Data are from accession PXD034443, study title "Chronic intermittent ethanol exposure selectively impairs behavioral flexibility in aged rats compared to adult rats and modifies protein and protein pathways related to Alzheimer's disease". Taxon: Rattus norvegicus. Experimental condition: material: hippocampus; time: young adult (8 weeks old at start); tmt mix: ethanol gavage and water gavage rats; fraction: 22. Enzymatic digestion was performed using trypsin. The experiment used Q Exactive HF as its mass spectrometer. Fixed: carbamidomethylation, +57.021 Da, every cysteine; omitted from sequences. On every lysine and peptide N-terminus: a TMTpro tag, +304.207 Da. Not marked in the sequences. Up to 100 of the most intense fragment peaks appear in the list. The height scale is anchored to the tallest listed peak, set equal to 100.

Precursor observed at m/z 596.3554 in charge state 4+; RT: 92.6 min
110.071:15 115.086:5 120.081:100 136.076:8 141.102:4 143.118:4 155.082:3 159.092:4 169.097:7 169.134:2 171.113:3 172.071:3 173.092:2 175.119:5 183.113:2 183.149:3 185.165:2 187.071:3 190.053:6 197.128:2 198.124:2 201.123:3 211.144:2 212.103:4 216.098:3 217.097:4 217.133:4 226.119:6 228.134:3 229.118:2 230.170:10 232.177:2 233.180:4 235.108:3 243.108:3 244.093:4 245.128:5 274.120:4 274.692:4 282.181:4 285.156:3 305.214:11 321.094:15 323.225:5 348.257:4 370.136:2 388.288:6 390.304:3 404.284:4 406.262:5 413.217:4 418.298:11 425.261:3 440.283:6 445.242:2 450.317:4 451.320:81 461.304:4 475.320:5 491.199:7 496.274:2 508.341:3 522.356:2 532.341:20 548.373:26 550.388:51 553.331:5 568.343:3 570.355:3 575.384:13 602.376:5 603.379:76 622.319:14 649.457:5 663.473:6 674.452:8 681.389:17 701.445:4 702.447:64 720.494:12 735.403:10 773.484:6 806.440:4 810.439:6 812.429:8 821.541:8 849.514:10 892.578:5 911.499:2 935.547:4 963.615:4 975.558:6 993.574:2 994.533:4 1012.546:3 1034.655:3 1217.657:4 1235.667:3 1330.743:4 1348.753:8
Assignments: 120.081 F immonium, 143.118 internal AV-CO, 155.082 internal AT-H2O, 171.113 internal AV, 172.071 internal GN, 173.092 internal AT, 216.098 internal SGA, 217.097 internal FS-H2O, 228.134 internal NI, 235.108 internal FS, 243.108 internal AGN, 285.156 internal GNI, 305.214 whole tag, 390.304 a1, 418.298 b1, 451.320 y1, 475.320 b2, 532.341 b3, 550.388 y2, 575.384 a4, 603.379 b4, 663.473 y3, 674.452 a5, 702.447 b5, 720.494 y4, 821.541 y5, 849.514 b6, 892.578 y6, 963.615 y7, 975.558 b8-H2O, 993.574 b8, 1034.655 y8, 1217.657 b11-H2O, 1235.667 b11, 1330.743 b12-H2O, 1348.753 b12
Peptide: LGGAVFSGAGNIAAATGLVK
Reliability: near certain, 99%
Other candidates: none found
Error: -0.1 ppm
Intensity explained: 62%
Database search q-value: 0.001
Protein match: Beta-synuclein (Sncb, Q63754)
Position in protein: 66-85
Species: Rattus norvegicus
Neutral mass: 2381.392 Da
Termini: one end was not made by the enzyme